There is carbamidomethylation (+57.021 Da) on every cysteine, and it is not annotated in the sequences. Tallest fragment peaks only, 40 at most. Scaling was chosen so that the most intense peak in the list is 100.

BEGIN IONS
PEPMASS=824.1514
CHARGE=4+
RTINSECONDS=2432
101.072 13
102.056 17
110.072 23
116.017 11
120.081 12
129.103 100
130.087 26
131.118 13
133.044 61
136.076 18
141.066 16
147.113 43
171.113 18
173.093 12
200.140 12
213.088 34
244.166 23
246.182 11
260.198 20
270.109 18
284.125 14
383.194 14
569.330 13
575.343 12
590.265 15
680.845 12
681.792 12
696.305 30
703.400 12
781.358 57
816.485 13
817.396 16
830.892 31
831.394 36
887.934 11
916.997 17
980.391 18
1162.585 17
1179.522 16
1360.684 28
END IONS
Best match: KAPDAGGCVHADPDLGVLCPTGCQ[Deamidated]LQDTLVK
Est. probability: 0.85
Close rivals: anything else, 0.15
Mods: deamidation on Q24; Formula: C138H225N39O48S3; Theoretical neutral mass: 3292.5526 Da; Mass error: +7.2 ppm; Matched intensity: 74%; Bonds covered: 12 of 30; Source protein: Fibrinogen beta chain (FGB, F6PH38); Organism: Equus caballus; Measured neutral mass: 3292.576 Da; Stretches of unproven order: K1-A2, P3-D12, P13-D14, L15-G16, L18-C19, P20-T21, G22-Q24, D27-L29
Fragment assignments: Q immonium 101.072; H immonium 110.072; y1-H2O 129.103; y1-NH3 130.087; C(cam) immonium 133.044; y1 147.113; internal LG 171.113; b2 200.140; internal PD 213.088; y2 246.182; internal APD 284.125; internal PDLG 383.194; y5 575.343; b12²⁺ 590.265; y12²⁺ 680.845; b14²⁺ 696.305; y6 703.400; b16²⁺ 781.358; y7 816.485; y14²⁺ 817.396; b17²⁺ 830.892; b17²⁺ iso1 831.394; y10 1162.585; b12 1179.522; y12 1360.684

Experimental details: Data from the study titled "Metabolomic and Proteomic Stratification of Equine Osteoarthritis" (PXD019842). In terms of species, the sample is from Equus caballus. Sample conditions: material: synovial fluid; extract: native (no depletion). Protein cleavage by trypsin. Instrument = Q Exactive.